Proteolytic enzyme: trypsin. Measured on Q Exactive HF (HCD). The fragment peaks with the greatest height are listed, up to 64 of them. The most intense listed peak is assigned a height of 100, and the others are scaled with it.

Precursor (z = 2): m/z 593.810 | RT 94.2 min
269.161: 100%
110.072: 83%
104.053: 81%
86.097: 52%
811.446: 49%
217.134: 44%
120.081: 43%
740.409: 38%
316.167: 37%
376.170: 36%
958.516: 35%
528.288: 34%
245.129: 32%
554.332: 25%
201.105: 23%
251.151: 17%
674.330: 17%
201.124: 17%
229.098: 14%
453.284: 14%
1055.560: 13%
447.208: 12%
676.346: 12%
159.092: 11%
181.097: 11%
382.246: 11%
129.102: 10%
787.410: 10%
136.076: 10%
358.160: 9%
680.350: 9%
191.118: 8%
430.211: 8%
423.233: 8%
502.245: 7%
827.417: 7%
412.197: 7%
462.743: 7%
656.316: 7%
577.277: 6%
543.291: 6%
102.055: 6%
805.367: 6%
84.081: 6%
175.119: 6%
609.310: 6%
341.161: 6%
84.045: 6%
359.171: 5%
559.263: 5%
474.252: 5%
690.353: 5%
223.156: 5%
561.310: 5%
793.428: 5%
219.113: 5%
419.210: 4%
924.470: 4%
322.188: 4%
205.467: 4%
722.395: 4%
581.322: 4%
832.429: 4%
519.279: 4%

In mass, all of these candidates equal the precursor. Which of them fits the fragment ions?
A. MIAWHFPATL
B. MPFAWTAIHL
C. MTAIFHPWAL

Candidate B. Matched fragment ions of the b and y series: 5 for A, 13 for B and 2 for C.

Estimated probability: 0.99
Peak assignments: 86.097 is imm. L/I, 104.053 is imm. M, 110.072 is imm. H, 120.081 is imm. F, 159.092 is imm. W, 191.118 is FA-CO internal, 201.105 is a2, 217.134 is PF-CO internal, 219.113 is FA internal, 229.098 is b2, 245.129 is PF internal, 251.151 is y2-H2O, 269.161 is y2, 316.167 is PFA internal, 322.188 is AIH internal, 341.161 is AWT-H2O internal, 358.160 is b3-H2O, 359.171 is AWT internal, 376.170 is b3, 382.246 is y3, 419.210 is a4, 423.233 is TAIH internal, 430.211 is AWTA internal, 447.208 is b4, 453.284 is y4, 502.245 is PFAW internal, 519.279 is y9-H2O++, 528.288 is y9++, 554.332 is y5, 674.330 is PFAWTA internal, 722.395 is y6-H2O, 740.409 is y6, 793.428 is y7-H2O, 805.367 is b7, 811.446 is y7, 958.516 is y8, 1055.560 is y9